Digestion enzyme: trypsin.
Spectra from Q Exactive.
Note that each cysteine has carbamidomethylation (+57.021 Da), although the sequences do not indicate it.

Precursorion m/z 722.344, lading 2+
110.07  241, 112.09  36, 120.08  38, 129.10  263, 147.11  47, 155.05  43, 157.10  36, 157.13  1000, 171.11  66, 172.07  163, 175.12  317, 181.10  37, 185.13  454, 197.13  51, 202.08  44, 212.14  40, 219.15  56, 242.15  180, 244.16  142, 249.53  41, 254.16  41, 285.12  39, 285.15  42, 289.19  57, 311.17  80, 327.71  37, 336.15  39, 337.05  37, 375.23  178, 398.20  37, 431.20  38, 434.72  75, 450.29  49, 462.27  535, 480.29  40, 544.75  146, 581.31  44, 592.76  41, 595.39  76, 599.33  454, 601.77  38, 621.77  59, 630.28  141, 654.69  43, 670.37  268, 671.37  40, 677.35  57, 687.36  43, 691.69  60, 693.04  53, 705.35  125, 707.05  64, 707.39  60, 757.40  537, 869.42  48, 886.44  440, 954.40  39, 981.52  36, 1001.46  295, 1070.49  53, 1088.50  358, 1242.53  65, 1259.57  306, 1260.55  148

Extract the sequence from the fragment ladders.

Charge 2+ and m/z 722.344 put the neutral mass of the precursor at 1442.673 Da.

y series, read from the C-terminus, beginning at water plus a proton (19.018):
y1 175.12: +156.10 = R
y3 375.23: +200.11 = a gap that could be L/I + S, or T + V
y4 462.27: +87.04 = S
y5 599.33: +137.06 = H
y6 670.37: +71.04 = A
y7 757.40: +87.03 = S
y8 886.44: +129.04 = E
y9 1001.46: +115.02 = D
y10 1088.50: +87.04 = S
y12 1259.57: +171.07 = a gap that could be G + N
Whole peptide (MH+) minus the last y ion: 184.11 = a gap that could be A + L/I

b ladder from the N-terminus, baseline proton = 1.007:
b2 185.13: +184.12 = a gap that could be A + L/I
b3 242.15: +57.02 = G

From b 242.15, y 1088.50 and the neutral mass: 114.04 = N

Combined: <gap 184.12>GNSDESAHS<gap 200.11>R. These steps give only the mass of each gap.

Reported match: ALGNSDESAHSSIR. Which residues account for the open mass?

AL weighs 184.121, for the gap of 184.12.
SI weighs 200.116, for the gap of 200.11.
The peptide's calculated mass is 1442.675 Da.

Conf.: secure, 99%
Ion assignments: 175.12 -> y1, 375.23 -> y3, 462.27 -> y4, 599.33 -> y5, 670.37 -> y6, 757.40 -> y7, 886.44 -> y8, 1001.46 -> y9, 1088.50 -> y10, 544.75 -> y10^2+, 601.77 -> y11^2+, 1259.57 -> y12, 630.28 -> y12^2+, 185.13 -> b2, 242.15 -> b3, 581.31 -> y5-H2O, 869.42 -> y8-NH3, 434.72 -> y8-H2O^2+, 1070.49 -> y10-H2O, 592.76 -> y11-H2O^2+, 1242.53 -> y12-NH3, 621.77 -> y12-NH3^2+, 157.13 -> a2, 171.11 -> int LG, 172.07 -> int GN, 202.08 -> int NS, 285.15 -> int LGN, 110.07 -> H immonium, 112.09 -> R-NH3 immonium